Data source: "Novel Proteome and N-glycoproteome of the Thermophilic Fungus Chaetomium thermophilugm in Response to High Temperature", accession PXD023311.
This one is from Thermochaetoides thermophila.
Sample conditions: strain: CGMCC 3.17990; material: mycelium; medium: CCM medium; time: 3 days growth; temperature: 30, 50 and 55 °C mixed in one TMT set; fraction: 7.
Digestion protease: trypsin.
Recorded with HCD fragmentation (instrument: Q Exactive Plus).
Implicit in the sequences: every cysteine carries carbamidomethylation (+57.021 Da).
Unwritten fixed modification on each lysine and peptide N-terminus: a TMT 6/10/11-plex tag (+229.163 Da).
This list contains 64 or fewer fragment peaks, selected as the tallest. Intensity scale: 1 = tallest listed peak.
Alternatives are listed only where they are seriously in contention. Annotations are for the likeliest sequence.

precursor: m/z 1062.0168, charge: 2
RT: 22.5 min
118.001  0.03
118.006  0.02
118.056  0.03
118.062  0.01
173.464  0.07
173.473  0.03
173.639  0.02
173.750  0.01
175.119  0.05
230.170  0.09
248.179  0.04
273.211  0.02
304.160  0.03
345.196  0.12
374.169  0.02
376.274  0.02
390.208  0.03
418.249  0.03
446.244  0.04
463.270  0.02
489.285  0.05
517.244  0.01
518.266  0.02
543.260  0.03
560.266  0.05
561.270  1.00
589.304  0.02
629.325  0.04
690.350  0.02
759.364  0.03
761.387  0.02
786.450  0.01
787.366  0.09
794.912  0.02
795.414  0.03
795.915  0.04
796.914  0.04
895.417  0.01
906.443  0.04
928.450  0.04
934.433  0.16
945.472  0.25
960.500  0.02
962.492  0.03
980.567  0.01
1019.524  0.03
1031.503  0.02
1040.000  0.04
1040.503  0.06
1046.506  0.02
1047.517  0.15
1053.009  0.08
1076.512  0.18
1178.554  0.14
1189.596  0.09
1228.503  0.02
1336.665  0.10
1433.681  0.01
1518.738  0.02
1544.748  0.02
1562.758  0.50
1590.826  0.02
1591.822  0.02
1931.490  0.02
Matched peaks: 175.119 y1; 390.208 y4; 518.266 y5; 589.304 y6; 690.350 y7; 761.387 y8; 945.472 y10; 1076.512 y11; 1189.596 y12; 1336.665 y13; 1562.758 y15; 345.196 b1; 446.244 b2; 561.270 b3; 787.366 b5; 934.433 b6; 1047.517 b7; 1178.554 b8; 1433.681 b11; 928.450 y10-NH3; 1544.748 y15-H2O; 543.260 b3-H2O; 418.249 a2; 759.364 a5; 906.443 a6; 1019.524 a7; 1053.009 parent-H2O^2+; 374.169 int PEF; 230.170 intact tag
Interpretation: DTDPEFIMPSATAQGTGR [0.99]
Calculated monoisotopic mass: 2122.0204 Da; Precursor mass error: -0.6 ppm; Backbone bonds with an ion: 13 of 17; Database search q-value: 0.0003; Order not shown by the fragments: P4-E5, P9-S10, G15-G17